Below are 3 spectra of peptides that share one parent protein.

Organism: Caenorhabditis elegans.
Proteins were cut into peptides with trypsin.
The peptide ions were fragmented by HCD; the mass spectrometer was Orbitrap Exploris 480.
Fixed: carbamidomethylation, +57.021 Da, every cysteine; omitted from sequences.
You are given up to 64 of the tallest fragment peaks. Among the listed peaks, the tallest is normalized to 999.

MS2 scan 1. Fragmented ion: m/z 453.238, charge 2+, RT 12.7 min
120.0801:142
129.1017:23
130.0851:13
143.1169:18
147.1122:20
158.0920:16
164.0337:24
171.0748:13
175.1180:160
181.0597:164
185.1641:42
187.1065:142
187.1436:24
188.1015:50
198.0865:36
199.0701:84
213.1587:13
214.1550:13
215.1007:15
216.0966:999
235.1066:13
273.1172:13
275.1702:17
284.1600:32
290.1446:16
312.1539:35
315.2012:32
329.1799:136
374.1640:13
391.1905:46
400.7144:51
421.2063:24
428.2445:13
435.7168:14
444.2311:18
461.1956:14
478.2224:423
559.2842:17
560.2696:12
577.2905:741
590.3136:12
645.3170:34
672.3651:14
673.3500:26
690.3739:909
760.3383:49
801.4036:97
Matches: {"SQIVSTDR": 0.99}
Explained peaks: 175.1180 [y1] | 290.1446 [y2] | 391.1905 [y3] | 478.2224 [y4] | 577.2905 [y5] | 690.3739 [y6] | 216.0966 [b2] | 329.1799 [b3] | 428.2445 [b4] | 158.0920 [y1-NH3] | 273.1172 [y2-NH3] | 374.1640 [y3-NH3] | 461.1956 [y4-NH3] | 559.2842 [y5-H2O] | 560.2696 [y5-NH3] | 672.3651 [y6-H2O] | 673.3500 [y6-NH3] | 801.4036 [y7-NH3] | 400.7144 [y7-H2O^2] | 198.0865 [b2-H2O] | 199.0701 [b2-NH3] | 312.1539 [b3-NH3] | 188.1015 [a2] | 444.2311 [prec-H2O^2] | 185.1641 [internal IV-CO] | 187.1065 [internal VS] | 213.1587 [internal IV]

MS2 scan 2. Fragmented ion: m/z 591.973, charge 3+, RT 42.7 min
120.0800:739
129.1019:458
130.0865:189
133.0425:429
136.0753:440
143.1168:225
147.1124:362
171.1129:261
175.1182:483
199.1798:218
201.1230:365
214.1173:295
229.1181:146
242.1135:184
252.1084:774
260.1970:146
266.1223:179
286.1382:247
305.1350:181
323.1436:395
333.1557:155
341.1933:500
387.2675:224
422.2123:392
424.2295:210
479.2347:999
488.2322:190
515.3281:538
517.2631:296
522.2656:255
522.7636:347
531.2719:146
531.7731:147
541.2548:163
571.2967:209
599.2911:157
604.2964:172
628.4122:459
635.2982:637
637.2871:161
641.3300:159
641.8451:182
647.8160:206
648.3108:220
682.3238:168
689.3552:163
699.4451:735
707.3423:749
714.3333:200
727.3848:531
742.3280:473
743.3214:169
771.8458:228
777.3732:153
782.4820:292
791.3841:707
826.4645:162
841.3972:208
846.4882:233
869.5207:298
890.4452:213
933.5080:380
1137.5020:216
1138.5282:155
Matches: {"GAHQFSNVSM[Oxidation]ALQLVR": 0.99}
Explained peaks: 175.1182 [y1] | 387.2675 [y3] | 515.3281 [y4] | 628.4122 [y5] | 699.4451 [y6] | 846.4882 [y7] | 933.5080 [y8] | 266.1223 [b3] | 541.2548 [b5] | 742.3280 [b7] | 841.3972 [b8] | 782.4820 [y7-CH4SO] | 869.5207 [y8-CH4SO] | 791.3841 [b15-H2O^2] | 714.3333 [a7] | 120.0800 [F immonium]

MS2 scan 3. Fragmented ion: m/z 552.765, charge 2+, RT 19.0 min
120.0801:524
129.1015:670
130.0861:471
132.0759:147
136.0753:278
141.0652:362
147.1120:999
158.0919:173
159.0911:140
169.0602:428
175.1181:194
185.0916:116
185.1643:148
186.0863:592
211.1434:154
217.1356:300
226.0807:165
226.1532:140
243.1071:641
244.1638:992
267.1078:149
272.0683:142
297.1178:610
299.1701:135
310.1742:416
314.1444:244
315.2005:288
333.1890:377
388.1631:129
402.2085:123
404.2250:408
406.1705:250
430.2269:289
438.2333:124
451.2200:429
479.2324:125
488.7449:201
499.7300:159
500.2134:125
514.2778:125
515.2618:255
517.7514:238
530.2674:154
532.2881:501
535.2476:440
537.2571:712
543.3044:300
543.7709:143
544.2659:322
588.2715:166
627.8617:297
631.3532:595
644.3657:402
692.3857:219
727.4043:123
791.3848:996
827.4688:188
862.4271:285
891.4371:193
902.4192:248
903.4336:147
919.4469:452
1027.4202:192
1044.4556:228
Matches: {"ANQCVQAWK": 0.99}
Explained peaks: 147.1120 [y1] | 333.1890 [y2] | 404.2250 [y3] | 532.2881 [y4] | 631.3532 [y5] | 791.3848 [y6] | 919.4469 [y7] | 186.0863 [b2] | 314.1444 [b3] | 129.1015 [y1-H2O] | 130.0861 [y1-NH3] | 514.2778 [y4-H2O] | 515.2618 [y4-NH3] | 902.4192 [y7-NH3] | 169.0602 [b2-NH3] | 297.1178 [b3-NH3] | 158.0919 [a2] | 299.1701 [internal VQA] | 388.1631 [internal QCV] | 159.0911 [W immonium]

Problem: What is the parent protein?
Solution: Putative folylpolyglutamate synthase (F25B5.6, Q09509).

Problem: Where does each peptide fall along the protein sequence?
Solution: GAHQFSNVSMALQLVR (287-302), SQIVSTDR (343-350), ANQCVQAWK (444-452).

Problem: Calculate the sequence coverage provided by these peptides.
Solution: Residues covered: 33; residues in the protein: 510; coverage: 6%.